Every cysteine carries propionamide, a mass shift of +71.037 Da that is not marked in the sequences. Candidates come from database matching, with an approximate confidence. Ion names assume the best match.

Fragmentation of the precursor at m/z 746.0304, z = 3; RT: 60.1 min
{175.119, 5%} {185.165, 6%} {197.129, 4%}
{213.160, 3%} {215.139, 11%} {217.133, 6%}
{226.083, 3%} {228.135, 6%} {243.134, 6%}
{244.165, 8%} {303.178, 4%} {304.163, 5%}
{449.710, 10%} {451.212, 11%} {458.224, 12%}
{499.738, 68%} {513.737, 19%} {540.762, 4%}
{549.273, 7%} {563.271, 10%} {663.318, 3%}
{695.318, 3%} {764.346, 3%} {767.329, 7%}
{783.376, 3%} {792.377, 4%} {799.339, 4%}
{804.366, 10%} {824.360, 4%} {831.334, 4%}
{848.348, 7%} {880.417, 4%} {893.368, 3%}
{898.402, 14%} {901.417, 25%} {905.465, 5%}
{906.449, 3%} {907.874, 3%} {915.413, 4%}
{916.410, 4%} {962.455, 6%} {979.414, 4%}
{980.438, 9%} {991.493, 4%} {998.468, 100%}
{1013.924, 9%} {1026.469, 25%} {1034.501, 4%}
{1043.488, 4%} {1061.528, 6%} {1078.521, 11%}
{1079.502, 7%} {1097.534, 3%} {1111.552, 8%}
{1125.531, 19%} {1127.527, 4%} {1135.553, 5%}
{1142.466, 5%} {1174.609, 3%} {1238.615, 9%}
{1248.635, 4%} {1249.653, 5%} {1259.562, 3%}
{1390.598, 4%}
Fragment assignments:
- 175.119: y1 +R
- 304.163: y2 +E
- 804.366: y6
- 901.417: y7 +P
- 451.212: y7++
- 998.468: y8 +P
- 499.738: y8++
- 1111.552: y9 +L
- 228.135: b2 +VQ
- 783.376: b7
- 898.402: b8 +D
- 449.710: b8++
- 1026.469: b9 +Q
- 513.737: b9++
- 1125.531: b10 +V
- 563.271: b10++
- 1238.615: b11 +L
- 695.318: b6-NH3
- 1097.534: a10
- 185.165: int VL-CO
- 213.160: int VL
Candidates:
- VQIHSM(+15.99)ADQVLPPGWQEER (near certain, 99%)
Chemical formula: C97H150N28O31S
Theoretical neutral mass: 2235.0743 Da
Precursor error: -2.2 ppm
Share of listed intensity explained: 62%
Bonds covered: 10 of 18
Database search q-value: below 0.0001
Precursor neutral mass: 2235.069 Da

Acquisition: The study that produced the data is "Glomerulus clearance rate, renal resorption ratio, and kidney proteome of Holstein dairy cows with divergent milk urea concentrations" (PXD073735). Sample species: Bos taurus. Sample conditions: strain: German Holstein; material: kidney cortex and medulla; medium: total mixed ration, 15% crude protein. The peptides result from digestion with trypsin. MS used: Q Exactive HF.